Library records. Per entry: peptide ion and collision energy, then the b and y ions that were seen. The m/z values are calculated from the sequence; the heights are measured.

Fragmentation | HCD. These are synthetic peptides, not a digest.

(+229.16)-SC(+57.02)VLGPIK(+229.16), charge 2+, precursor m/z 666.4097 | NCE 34
317.202	33	b1
376.276	84	y1
428.297	2	y6(2+)
477.233	87	b2
489.360	5	y2
576.301	81	b3
586.413	54	y3
643.434	100	y4
689.385	58	b4
746.407	48	b5
756.518	42	y5
843.460	4	b6
855.586	9	y6
956.544	11	b7
1015.617	8	y7

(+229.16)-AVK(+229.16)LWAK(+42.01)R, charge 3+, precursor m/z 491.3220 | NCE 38
175.119	100	y1
301.207	35	b1
345.224	6	y2
379.270	34	b3(2+)
400.276	16	b2
416.262	18	y3
435.812	68	b4(2+)
528.852	92	b5(2+)
536.845	18	y6(2+)
564.371	83	b6(2+)
586.379	32	y7(2+)
602.341	18	y4
649.423	45	b7(2+)
715.425	13	y5
757.534	3	b3
870.618	2	b4
1056.697	1	b5
1127.734	3	b6

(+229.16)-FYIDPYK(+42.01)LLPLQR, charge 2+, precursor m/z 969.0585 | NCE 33
175.119	16	y1
303.178	3	y2
377.239	41	b1
513.314	25	y4
540.302	31	b2
599.821	5	b7(2+)
626.398	7	y5
653.386	17	b3
656.363	1	b8(2+)
739.482	4	y6
768.413	100	b4
909.588	2	y7
1028.529	2	b6
1169.704	53	y9
1198.635	3	b7
1284.731	6	y10
1311.719	3	b8
1397.815	3	y11
1424.803	3	b9
1560.878	2	y12

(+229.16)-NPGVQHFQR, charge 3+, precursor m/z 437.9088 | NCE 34
175.119	17	y1
294.156	24	y4(2+)
303.178	15	y2
344.213	74	b1
358.185	1	y5(2+)
431.740	5	b6(2+)
436.230	1	y7(2+)
441.266	3	b2
450.246	60	y3
484.757	9	y8(2+)
498.287	100	b3
505.274	1	b7(2+)
587.305	63	y4
597.356	49	b4
715.363	30	y5
725.414	26	b5
814.432	4	y6
862.473	1	b6
871.453	2	y7
968.506	2	y8

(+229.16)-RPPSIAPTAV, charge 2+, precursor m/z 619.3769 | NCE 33
118.086	8	y1
189.123	23	y2
290.171	8	y3
386.271	36	b1
387.224	74	y4
390.750	13	b5(2+)
426.269	60	b6(2+)
458.261	11	y5
474.795	38	b7(2+)
483.324	1	b2
525.319	100	b8(2+)
560.837	95	b9(2+)
667.409	1	b4
780.493	7	b5
851.530	30	b6
1049.630	4	b8
1120.668	2	b9

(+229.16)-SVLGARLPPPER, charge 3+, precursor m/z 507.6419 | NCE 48
175.119	92	y1
249.637	8	y4(2+)
298.164	4	y5(2+)
304.162	2	y2
317.202	28	b1
401.214	19	y3
407.261	100	b6(2+)
416.271	59	b2
463.803	46	b7(2+)
468.275	1	y8(2+)
496.785	1	y9(2+)
498.267	39	y4
512.329	4	b8(2+)
529.355	26	b3
553.327	2	y10(2+)
560.856	1	b9(2+)
586.376	39	b4
595.320	50	y5
602.862	1	y11(2+)
657.413	19	b5
673.903	1	b11(2+)
708.404	9	y6

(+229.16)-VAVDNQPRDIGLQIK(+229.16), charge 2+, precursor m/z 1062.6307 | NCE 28
329.239	15	b1
376.276	50	y1
400.276	16	b2
489.360	12	y2
499.344	9	b3
612.830	5	b9(2+)
614.371	27	b4
617.418	7	y3
634.898	4	y9(2+)
698.927	6	y10(2+)
728.414	6	b5
730.502	3	y4
754.425	3	b12(2+)
755.949	100	y11(2+)
787.524	7	y5
818.454	14	b13(2+)
856.473	15	b6
874.996	8	b14(2+)
898.515	9	y14(2+)
900.608	22	y6
1015.635	4	y7
1109.626	5	b8
1224.653	17	b9
1268.789	14	y9
1337.737	5	b10
1507.843	4	b12
1510.890	19	y11
1625.917	7	y12
1635.902	7	b13
1748.986	7	b14
1796.023	6	y14

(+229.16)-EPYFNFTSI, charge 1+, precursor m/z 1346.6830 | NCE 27
320.182	2	y3
359.213	100	b1
456.266	9	b2
581.293	2	y5
619.329	44	b3
728.361	4	y6
766.397	60	b4
880.440	58	b5
988.477	85	y8
1027.509	64	b6
1128.556	57	b7
1215.588	34	b8

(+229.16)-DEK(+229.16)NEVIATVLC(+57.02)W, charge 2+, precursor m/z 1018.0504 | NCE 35
205.097	2	y1
345.197	6	b1
365.128	34	y2
474.240	4	b2
478.212	4	y3
587.329	60	b6(2+)
643.871	70	b7(2+)
679.390	84	b8(2+)
729.914	100	b9(2+)
779.448	33	b10(2+)
831.498	2	b3
835.990	22	b11(2+)
916.005	6	b12(2+)
945.541	2	b4
1074.583	10	b5
1173.652	12	b6
1286.736	10	b7
1357.773	8	b8
1458.820	5	b9
1557.889	4	b10
1670.973	4	b11

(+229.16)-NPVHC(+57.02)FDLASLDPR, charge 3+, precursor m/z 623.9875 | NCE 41
175.119	28	y1
272.172	100	y2
339.200	12	b4(2+)
344.213	26	b1
419.216	11	b5(2+)
441.266	12	b2
492.750	2	b6(2+)
540.334	44	b3
550.263	32	b7(2+)
606.805	2	b8(2+)
658.352	1	y6
677.393	12	b4
771.436	1	y7